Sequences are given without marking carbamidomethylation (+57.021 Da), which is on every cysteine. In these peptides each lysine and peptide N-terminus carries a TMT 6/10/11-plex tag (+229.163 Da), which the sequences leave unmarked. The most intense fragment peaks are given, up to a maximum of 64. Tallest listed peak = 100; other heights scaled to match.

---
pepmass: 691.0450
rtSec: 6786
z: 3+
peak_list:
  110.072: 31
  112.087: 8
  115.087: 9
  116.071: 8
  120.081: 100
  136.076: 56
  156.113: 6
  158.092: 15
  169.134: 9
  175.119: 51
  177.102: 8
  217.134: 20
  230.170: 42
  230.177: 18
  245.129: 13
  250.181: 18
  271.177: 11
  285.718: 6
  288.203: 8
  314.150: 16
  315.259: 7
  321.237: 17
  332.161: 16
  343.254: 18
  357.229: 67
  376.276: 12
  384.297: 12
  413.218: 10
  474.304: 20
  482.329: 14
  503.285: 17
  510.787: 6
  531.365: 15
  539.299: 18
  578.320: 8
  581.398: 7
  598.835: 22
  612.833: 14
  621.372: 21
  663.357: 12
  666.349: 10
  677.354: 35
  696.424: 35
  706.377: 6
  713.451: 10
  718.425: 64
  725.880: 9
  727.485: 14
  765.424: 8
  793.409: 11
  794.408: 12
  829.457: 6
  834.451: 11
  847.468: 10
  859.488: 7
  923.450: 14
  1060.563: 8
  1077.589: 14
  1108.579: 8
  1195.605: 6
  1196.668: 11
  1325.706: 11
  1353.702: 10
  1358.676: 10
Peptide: LRVDYSGGFEPFSVLR, secure
Molecular formula: C93[13C]4H148N23[15N]O26; Share of listed intensity explained: 72%; Measured neutral mass: 2070.113 Da
Peak labels: {"y1": 175.119, "y2": 288.203, "y4": 474.304, "y5": 621.372, "y6": 718.425, "y7": 847.468, "y10": 1108.579, "y11": 1195.605, "y12": 1358.676, "b1": 343.254, "b2++": 250.181, "b4": 713.451, "b4++": 357.229, "b7++": 510.787, "b8": 1077.589, "b8++": 539.299, "b9++": 612.833, "b10": 1353.702, "b10++": 677.354, "b11++": 725.880, "y1-NH3": 158.092, "y2-NH3": 271.177, "y7-H2O": 829.457, "b2-NH3": 482.329, "b3-NH3": 581.398, "b4-NH3": 696.424, "b5-NH3": 859.488, "b8-NH3": 1060.563, "a1": 315.259, "a10": 1325.706, "internal-PF-CO": 217.134, "internal-PF": 245.129, "internal-PFS-H2O": 314.150, "internal-PFS": 332.161, "Imm-R-NH3": 112.087, "Imm-F": 120.081, "Imm-Y": 136.076, "tag ion": 230.170}

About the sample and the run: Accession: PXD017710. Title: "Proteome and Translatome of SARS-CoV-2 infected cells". The sample is from Homo sapiens. The sample: run type: fraction series; material: cells; fraction: 7. The proteins had been digested by trypsin. Fragmentation by HCD; spectra measured on Q Exactive HF.